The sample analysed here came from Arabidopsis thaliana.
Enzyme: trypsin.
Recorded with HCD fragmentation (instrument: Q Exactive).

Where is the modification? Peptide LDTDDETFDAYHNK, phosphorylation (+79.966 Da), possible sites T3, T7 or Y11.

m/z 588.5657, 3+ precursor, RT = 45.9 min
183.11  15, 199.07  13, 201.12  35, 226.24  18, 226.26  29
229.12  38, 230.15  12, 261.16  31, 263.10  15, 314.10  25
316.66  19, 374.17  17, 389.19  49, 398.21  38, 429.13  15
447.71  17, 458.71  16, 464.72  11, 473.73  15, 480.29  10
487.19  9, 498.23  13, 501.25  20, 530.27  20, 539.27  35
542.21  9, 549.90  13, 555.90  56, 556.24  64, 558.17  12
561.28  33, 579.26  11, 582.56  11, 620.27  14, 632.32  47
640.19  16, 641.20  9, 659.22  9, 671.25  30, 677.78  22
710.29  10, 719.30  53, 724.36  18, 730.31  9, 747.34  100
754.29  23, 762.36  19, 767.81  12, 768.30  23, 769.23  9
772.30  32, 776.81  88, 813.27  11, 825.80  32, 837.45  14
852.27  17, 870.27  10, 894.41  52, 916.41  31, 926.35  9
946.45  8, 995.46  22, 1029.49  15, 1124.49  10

There is a fit between b5 at 640.19, y11²⁺ at 677.78 and y8 at 995.46 and T3, and none between b5 at 640.19, y11²⁺ at 677.78 and y8 at 995.46 and T7. Putting the modification on T3 matches y5 at 632.32, y6 at 747.34 and y7 at 894.41; putting it on Y11 does not. The modification is located at T3, i.e. LDT[Phospho]DDETFDAYHNK.

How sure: confident, 99%
Ion assignments: 201.12 [a2], 229.12 [b2], 261.16 [y2], 263.10 [FD internal], 316.66 [y5²⁺], 374.17 [y6²⁺], 398.21 [y3], 447.71 [y7²⁺], 487.19 [DAYH internal], 498.23 [y8²⁺], 542.21 [b5-H3PO4], 555.90 [precursor-H3PO4³⁺], 556.24 [precursor-H3PO4³⁺ iso1], 561.28 [y4], 582.56 [precursor-H2O³⁺], 620.27 [y10²⁺], 632.32 [y5], 640.19 [b5], 671.25 [b6-H3PO4], 677.78 [y11²⁺], 719.30 [y12-H3PO4²⁺], 730.31 [y6-NH3], 747.34 [y6], 769.23 [b6], 772.30 [b7-H3PO4], 776.81 [y13-H3PO4²⁺], 825.80 [y13²⁺], 852.27 [b7-H2O], 870.27 [b7], 894.41 [y7], 995.46 [y8], 1124.49 [y9]